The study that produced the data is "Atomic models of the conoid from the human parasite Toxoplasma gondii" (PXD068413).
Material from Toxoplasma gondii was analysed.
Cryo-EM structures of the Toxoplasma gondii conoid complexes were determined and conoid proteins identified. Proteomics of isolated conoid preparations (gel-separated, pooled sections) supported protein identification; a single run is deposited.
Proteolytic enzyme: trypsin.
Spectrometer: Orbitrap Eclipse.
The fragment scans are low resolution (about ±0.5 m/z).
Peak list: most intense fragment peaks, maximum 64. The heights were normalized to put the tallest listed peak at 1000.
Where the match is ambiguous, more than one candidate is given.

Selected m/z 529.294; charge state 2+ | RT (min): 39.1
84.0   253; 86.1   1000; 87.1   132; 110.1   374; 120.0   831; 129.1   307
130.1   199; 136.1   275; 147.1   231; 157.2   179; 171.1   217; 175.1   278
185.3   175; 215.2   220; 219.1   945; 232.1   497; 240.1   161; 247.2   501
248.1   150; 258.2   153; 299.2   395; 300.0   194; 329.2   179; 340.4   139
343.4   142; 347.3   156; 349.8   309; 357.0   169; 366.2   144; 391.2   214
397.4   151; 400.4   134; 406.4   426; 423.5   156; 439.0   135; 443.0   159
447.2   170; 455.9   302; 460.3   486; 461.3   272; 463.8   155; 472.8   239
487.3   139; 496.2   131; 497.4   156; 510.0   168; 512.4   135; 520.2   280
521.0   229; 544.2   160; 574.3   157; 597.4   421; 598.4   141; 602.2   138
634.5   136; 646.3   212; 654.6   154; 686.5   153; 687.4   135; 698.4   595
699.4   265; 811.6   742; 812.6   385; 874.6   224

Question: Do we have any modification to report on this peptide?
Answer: Negative.

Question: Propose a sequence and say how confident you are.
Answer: FVLTHLDGR (almost certain)

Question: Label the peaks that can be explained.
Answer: 86.1: imm L/I, 110.1: imm H, 157.2: y1-H2O, 175.1: y1, 219.1: a2, 232.1: y2, 247.2: b2, 299.2: y5++, 329.2: y3-H2O, 347.3: y3, 349.8: y6++, 406.4: y7++, 455.9: y8++, 460.3: y4, 597.4: y5, 698.4: y6, 699.4: y6 13C, 811.6: y7, 812.6: y7 13C

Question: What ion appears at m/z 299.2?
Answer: What appears at m/z 299.2 is y5++, namely the last 5 residues (HLDGR), charge 2+.

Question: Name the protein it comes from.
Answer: DnaJ family chaperone, putative (TGME49_311240, A0A125YKU4), residues 296 to 304.

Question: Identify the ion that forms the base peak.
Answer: m/z 86.1, ion imm L/I, the immonium ion of leucine or isoleucine.